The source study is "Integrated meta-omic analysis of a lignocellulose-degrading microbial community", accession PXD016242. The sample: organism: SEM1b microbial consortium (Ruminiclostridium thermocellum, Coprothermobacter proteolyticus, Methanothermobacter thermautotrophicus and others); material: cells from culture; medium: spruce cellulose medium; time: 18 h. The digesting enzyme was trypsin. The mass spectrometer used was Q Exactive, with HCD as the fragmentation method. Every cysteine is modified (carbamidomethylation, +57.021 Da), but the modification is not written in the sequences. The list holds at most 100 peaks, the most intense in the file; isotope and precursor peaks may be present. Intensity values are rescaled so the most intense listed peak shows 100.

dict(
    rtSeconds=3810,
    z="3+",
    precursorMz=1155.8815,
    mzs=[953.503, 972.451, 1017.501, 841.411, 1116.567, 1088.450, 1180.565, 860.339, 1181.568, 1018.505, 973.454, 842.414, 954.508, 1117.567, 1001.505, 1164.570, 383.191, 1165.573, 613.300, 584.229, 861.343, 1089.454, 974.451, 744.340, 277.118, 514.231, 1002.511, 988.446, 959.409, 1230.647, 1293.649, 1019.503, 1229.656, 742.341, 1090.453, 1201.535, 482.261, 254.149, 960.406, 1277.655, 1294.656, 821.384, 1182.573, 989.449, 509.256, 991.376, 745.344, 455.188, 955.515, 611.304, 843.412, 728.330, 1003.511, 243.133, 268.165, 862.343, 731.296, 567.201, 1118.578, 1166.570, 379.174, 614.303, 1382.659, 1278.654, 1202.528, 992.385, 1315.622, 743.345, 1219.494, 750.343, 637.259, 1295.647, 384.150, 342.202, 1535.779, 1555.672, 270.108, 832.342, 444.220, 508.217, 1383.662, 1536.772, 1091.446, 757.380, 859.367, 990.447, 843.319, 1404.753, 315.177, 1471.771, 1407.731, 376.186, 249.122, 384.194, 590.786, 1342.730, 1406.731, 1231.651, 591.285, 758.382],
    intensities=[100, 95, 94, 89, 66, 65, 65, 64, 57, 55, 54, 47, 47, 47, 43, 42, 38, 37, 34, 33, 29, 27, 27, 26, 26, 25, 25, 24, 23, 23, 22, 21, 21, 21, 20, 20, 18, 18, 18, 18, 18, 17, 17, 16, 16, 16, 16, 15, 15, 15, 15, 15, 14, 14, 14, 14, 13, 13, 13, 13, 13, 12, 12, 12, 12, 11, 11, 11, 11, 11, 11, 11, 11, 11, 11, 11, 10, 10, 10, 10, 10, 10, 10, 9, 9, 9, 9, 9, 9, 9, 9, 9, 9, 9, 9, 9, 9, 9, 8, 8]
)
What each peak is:
y3 +GM[Oxidation]R	379.174
y4 +E	508.217
y5 +E	637.259
y6 +L	750.343
y7 +A	821.384
y9 +PV	1017.501
y9++	509.256
y10 +Y	1180.565
y10++	590.786
y11 +I	1293.649
y12 +L	1406.731
y13 +E	1535.779
b4	383.191
b5 +V	482.261
b6 +E	611.304
b7 +M	742.341
b8 +V	841.411
b9 +M	972.451
b15	1555.672
y3-CH4SO	315.177
y4-CH4SO	444.220
y7-CH4SO	757.380
y9-CH4SO	953.503
y10-CH4SO	1116.567
y11-CH4SO	1229.656
y12-CH4SO	1342.730
y13-CH4SO	1471.771
PGV internal	254.149
PVA internal	268.165
DPG internal	270.108
VEL internal	342.202
FEV internal	376.186
PGDN internal	384.150
PGDNA internal	455.188
PGVEM internal	514.231
PGDNAE internal	584.229
PGVEMV internal	613.300
b4 isotope	384.194
y10++ isotope	591.285
PGVEMV internal isotope	614.303
b7 isotope	743.345
y7-CH4SO isotope	758.382
b8 isotope	842.414
b8 2nd isotope	843.412
y9-CH4SO isotope	954.508
y9-CH4SO 2nd isotope	955.515
b9 isotope	973.454
b9 2nd isotope	974.451
y9 isotope	1018.505
y9 2nd isotope	1019.503
y10-CH4SO isotope	1117.567
y10-CH4SO 2nd isotope	1118.578
y10 isotope	1181.568
y10 2nd isotope	1182.573
y11 isotope	1294.656
y12 isotope	1407.731
y13 isotope	1536.772
Ranking:
* LDPGVEMVMPGDNAEFEVELIYPVALEEGM[Oxidation]R	0.99
Mods: oxidation on M30
Monoisotopic mass: 3464.6190 Da
Precursor mass error: +1.1 ppm
Cleavages seen: 17 of 30
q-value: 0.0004
Source protein: Elongation factor Tu (tuf, B5Y989)
Location: 355-385
Measured neutral mass: 3464.623 Da
Order taken from the database: L1-G4, P10-E15, F16-V18, P23-V24, G29-R31